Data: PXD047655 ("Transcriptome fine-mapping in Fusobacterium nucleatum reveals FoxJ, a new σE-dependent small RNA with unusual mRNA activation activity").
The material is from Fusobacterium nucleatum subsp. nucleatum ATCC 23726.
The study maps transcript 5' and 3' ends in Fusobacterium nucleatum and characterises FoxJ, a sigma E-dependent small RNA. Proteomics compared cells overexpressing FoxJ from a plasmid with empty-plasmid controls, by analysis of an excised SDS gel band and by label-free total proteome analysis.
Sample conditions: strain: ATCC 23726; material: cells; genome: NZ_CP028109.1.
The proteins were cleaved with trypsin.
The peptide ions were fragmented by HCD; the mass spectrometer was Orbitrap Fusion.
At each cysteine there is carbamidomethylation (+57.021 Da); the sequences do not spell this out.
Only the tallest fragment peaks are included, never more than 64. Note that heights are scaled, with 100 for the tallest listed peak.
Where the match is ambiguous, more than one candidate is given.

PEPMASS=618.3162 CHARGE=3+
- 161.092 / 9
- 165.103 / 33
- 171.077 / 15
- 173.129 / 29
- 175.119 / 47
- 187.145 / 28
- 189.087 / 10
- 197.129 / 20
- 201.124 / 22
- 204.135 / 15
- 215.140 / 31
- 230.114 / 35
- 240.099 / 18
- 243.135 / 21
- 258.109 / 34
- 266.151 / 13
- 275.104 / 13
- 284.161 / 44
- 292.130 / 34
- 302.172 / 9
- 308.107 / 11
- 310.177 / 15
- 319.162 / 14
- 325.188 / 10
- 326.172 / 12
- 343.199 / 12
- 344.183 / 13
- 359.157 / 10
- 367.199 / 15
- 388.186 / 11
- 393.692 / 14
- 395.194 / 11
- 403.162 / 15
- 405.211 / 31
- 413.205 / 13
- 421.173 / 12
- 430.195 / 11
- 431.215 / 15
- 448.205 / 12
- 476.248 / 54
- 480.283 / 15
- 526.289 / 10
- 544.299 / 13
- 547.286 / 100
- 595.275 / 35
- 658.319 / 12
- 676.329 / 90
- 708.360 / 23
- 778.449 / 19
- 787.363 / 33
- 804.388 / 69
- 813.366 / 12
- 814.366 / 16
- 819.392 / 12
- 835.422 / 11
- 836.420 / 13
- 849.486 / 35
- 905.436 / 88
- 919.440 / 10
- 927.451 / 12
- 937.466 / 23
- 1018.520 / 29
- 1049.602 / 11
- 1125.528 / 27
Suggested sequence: LSTLEYQITQEAATER
Conf.: 98%
PTMs: none
Formula: C79H129N21O30
Mass error: +2.9 ppm
Explained intensity: 72%
Bonds covered: 11 of 15
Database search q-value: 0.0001
From protein: Multifunctional fusion protein (msrB, D5RDT2)
Residues: 362-377
Measured neutral mass: 1851.927 Da
Peak assignments:
mz,ion
161.092,internal ST-28
171.077,internal ST-18
173.129,a_2
175.119,y_1
187.145,internal TL-28
189.087,internal ST
197.129,internal TL-18
201.124,b_2
215.140,internal TL
230.114,y_4-17^2
240.099,internal QE-18
243.135,internal LE
258.109,internal QE
284.161,b_3-18
292.130,internal YQ
302.172,b_3
325.188,internal QIT-18
326.172,internal TLE-18
343.199,internal QIT
344.183,internal TLE
359.157,internal TQE
388.186,y_3-17
393.692,y_7-18^2
403.162,internal EYQ-18
405.211,y_3
421.173,internal EYQ
430.195,internal TQEA
431.215,internal STLE
476.248,y_4
526.289,b_5-18
544.299,b_5
547.286,y_5
658.319,y_6-18
676.329,y_6
787.363,y_7-17
804.388,y_7
835.422,b_7
905.436,y_8
1018.520,y_9